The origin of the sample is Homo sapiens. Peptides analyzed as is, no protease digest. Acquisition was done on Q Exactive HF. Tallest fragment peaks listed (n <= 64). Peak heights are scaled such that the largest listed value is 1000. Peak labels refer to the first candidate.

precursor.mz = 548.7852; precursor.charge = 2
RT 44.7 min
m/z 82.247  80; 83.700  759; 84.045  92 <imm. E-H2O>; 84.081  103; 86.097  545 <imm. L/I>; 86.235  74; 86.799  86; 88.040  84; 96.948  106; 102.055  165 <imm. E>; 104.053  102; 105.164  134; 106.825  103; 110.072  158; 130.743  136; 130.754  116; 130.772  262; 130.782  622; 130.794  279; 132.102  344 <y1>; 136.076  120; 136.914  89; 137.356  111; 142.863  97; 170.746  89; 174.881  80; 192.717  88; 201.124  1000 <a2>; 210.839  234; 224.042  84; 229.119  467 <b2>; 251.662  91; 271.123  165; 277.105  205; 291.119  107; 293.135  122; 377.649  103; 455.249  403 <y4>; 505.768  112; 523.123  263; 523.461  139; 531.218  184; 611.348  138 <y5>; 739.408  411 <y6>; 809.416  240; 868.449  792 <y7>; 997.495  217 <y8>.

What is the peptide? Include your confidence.
VEEQRPPEL
Match confidence: high, 99%
Competing matches: none

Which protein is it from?
Leucine-rich repeat and calponin homology domain-containing protein 4 (LRCH4, O75427), residues 371 to 379.

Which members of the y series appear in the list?
y1, y4, y5, y6, y7 and y8.

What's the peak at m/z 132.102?
Peak at m/z 132.102, assigned y1: the last residue (L), charge 1+.